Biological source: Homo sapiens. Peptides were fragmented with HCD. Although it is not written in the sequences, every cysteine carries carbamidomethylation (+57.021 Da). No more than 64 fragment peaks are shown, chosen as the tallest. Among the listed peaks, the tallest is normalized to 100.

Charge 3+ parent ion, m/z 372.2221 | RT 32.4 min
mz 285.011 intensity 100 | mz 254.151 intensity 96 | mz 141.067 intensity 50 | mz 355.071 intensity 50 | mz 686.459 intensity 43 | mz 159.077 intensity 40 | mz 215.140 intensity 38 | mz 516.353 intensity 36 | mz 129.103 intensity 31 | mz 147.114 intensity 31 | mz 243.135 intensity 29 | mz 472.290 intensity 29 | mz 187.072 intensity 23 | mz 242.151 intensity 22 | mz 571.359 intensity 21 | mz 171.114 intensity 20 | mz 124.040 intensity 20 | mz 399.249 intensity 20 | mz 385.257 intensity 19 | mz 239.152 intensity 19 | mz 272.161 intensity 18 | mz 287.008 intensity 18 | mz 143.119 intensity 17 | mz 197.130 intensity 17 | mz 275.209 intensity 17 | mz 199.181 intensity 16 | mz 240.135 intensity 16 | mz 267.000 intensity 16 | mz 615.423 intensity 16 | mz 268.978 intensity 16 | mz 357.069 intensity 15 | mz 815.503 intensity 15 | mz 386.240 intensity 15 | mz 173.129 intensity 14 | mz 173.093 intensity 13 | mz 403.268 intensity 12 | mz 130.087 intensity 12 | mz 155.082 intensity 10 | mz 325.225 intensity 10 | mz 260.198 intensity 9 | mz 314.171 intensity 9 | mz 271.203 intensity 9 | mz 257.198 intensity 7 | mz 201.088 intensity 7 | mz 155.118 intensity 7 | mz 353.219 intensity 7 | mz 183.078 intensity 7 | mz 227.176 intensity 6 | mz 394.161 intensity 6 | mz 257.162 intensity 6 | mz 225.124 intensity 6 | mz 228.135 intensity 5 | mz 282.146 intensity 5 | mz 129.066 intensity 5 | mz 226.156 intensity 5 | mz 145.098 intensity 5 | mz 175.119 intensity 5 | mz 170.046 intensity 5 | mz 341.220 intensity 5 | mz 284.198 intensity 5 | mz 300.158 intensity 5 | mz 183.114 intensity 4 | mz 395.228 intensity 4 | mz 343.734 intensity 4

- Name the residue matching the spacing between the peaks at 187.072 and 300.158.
  Observed 113.086, residue mass 113.084, matched to leucine or isoleucine (L/I).

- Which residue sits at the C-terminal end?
  That is lysine (K).

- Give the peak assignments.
  y1 147.114
y2 275.209
y3 403.268
y4 516.353
y5 615.423
y6 686.459
y6 2+ 343.734
y7 815.503
b2 187.072
b3 300.158
y1-H2O 129.103
y1-NH3 130.087
y2-H2O 257.198
y3-H2O 385.257
y3-NH3 386.240
y7-H2O 2+ 399.249
b3-H2O 282.146
a2 159.077
a3 272.161
int. AVL 284.198
int. IEA 314.171
int. VLQ 341.220

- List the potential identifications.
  {"GEIEAVLQKK": 0.99}

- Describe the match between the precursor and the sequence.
  Error +4.6 ppm vs. calculated m/z 372.2204.

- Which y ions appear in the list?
  y1, y2, y3, y4, y5, y6 and y7.

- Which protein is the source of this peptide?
  Nuclear valosin-containing protein-like (NVL, O15381), residues 240 to 249.

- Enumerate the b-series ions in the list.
  b2 and b3.